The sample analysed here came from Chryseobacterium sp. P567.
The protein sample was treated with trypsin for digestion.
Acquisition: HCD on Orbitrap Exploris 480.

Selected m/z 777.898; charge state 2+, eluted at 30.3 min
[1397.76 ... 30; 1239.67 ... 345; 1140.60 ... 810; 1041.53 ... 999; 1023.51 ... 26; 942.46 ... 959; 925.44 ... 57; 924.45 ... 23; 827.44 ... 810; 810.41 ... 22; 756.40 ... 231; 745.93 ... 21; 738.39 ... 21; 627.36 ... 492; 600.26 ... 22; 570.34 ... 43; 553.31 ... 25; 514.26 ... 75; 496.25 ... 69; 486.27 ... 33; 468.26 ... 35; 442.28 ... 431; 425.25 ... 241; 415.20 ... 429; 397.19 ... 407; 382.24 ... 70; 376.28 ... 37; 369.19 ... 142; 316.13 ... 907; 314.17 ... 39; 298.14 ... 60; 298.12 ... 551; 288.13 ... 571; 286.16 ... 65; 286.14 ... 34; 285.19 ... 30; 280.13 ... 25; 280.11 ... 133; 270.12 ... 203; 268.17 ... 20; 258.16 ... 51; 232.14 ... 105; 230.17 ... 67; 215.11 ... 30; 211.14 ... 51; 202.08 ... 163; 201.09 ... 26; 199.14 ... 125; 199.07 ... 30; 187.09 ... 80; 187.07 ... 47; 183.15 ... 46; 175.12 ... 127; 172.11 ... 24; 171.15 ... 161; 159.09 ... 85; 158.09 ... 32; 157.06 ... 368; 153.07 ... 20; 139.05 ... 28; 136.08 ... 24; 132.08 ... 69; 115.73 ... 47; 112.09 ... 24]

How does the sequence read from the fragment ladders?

Precursor neutral mass is 1553.781 Da (m/z 777.898, charge state 2+).

y ions read from the C-terminal end; the starting point is water plus a proton (19.018):
y1 175.12: +156.10 = R
y2 232.14: +57.02 = G
y4 442.28: +210.14 = a gap consistent with L/I + P
y5 570.34: +128.06 = Q
y6 627.36: +57.02 = G
y7 756.40: +129.04 = E
y8 827.44: +71.04 = A
y9 942.46: +115.02 = D
y10 1041.53: +99.07 = V
y11 1140.60: +99.07 = V
y12 1239.67: +99.07 = V
Step from the last y ion to MH+: 315.12 = a gap consistent with E + W

Stepping through the b ions from the N-terminus, beginning from a proton (1.007):
b2 316.13: +315.12 = a gap consistent with E + W
b3 415.20: +99.07 = V
b4 514.26: +99.06 = V

That gives {315.12}VVVDAEGQ{210.14}GR; these steps do not settle the rest.

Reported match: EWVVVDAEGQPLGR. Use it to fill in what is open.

315.12 = EW (calculated 315.122)
210.14 = PL (calculated 210.137)
Calculated mass 1553.784 Da; observed 1553.781 Da.

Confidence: 99%
Marked peaks: 112.09 (imm(R-NH3)); 158.09 (y1-NH3); 159.09 (imm(W)); 171.15 (VV-CO internal); 175.12 (y1); 183.15 (PL-CO internal); 187.07 (DA internal); 199.14 (VV internal); 201.09 (AE internal); 211.14 (PL internal); 215.11 (y2-NH3); 232.14 (y2); 258.16 (WV-CO internal); 268.17 (PLG internal); 286.14 (VDA internal); 286.16 (WV internal); 288.13 (a2); 298.12 (b2-H2O); 314.17 (VVD internal); 316.13 (b2); 397.19 (b3-H2O); 415.20 (b3); 425.25 (y4-NH3); 442.28 (y4); 486.27 (a4); 496.25 (b4-H2O); 514.26 (b4); 553.31 (y5-NH3); 570.34 (y5); 627.36 (y6); 738.39 (y7-H2O); 756.40 (y7); 810.41 (y8-NH3); 827.44 (y8); 924.45 (y9-H2O); 925.44 (y9-NH3); 942.46 (y9); 1023.51 (y10-H2O); 1041.53 (y10); 1140.60 (y11); 1239.67 (y12)